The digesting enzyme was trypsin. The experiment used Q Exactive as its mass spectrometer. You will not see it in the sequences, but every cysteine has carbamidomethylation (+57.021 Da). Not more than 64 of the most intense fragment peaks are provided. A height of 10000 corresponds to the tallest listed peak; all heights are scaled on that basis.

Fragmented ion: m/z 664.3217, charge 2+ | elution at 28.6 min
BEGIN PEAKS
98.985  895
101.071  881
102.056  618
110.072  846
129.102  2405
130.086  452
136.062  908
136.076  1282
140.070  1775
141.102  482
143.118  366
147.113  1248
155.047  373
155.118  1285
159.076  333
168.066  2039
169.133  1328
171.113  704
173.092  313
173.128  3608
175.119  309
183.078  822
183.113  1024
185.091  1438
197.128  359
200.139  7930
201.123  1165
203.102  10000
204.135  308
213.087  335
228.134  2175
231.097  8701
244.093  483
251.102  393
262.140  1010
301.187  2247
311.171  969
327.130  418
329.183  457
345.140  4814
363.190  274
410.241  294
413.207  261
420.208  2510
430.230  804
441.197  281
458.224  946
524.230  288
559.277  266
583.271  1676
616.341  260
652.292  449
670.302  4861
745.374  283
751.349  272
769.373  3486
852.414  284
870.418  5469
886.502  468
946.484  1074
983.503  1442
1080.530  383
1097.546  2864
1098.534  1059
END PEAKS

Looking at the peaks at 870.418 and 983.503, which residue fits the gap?
The separation is 113.085, consistent with leucine or isoleucine (L/I) at residue mass 113.084.

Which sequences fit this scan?
TENLTVSYGTDK (high)

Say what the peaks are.
102.056 = imm. E, 129.102 = y1-H2O, 130.086 = y1-NH3, 136.076 = imm. Y, 147.113 = y1, 159.076 = GT internal, 173.128 = TV-CO internal, 183.113 = TV-H2O internal, 200.139 = NL-CO internal, 201.123 = TV internal, 203.102 = a2, 213.087 = b2-H2O, 228.134 = NL internal, 231.097 = b2, 244.093 = EN internal, 251.102 = SY internal, 262.140 = y2, 311.171 = NLT-H2O internal, 327.130 = b3-H2O, 329.183 = NLT internal, 345.140 = b3, 363.190 = y3, 420.208 = y4, 430.230 = a4, 441.197 = b4-NH3, 458.224 = b4, 559.277 = b5, 583.271 = y5, 652.292 = y6-H2O, 670.302 = y6, 745.374 = b7, 769.373 = y7, 852.414 = y8-H2O, 870.418 = y8, 983.503 = y9, 1080.530 = y10-NH3, 1097.546 = y10